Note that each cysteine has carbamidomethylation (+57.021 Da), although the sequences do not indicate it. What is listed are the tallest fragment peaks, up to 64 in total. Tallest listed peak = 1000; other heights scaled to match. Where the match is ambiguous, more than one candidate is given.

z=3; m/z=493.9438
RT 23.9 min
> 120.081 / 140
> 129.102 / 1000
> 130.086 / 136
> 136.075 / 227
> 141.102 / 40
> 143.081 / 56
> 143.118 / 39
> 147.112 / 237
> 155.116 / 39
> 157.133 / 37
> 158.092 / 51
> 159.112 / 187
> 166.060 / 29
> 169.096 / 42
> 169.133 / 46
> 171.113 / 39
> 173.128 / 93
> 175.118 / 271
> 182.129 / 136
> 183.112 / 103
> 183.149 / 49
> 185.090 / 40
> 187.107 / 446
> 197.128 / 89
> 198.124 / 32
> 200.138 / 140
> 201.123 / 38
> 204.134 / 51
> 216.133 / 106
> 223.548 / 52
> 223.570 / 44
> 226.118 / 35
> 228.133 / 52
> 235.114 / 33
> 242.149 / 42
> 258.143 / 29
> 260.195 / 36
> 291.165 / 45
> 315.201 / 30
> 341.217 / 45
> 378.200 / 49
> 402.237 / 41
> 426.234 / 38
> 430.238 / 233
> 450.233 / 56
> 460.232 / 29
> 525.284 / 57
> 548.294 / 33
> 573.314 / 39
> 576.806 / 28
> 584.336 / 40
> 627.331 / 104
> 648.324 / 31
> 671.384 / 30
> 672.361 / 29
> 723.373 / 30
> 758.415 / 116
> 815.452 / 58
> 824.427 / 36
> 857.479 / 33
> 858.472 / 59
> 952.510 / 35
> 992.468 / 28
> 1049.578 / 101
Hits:
* KSSKPHEDIIGIR (prob. 0.90)
PTMs: none | Share of listed intensity explained: 13% | Source protein: Phosphatidylinositide phosphatase SAC2 (Inpp5f, Q8CDA1) | Protein positions: 751-763 | Measured neutral mass: 1478.810 Da | Stretches of unproven order: K1-S2, S3-K4, E7-I12
Fragment assignments: 143.081 is b(3)-H2O 2+ | 158.092 is y(1)-NH3 | 175.118 is y(1) | 198.124 is b(2)-H2O | 216.133 is b(2) | 525.284 is y(9) 2+ | 815.452 is y(7) | 952.510 is y(8) | 1049.578 is y(9)

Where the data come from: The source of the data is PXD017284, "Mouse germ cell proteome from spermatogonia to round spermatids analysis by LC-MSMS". The sample comes from Mus musculus. Enzyme used for proteolysis: trypsin. The mass spectrometer used was Q Exactive HF, with HCD as the fragmentation method.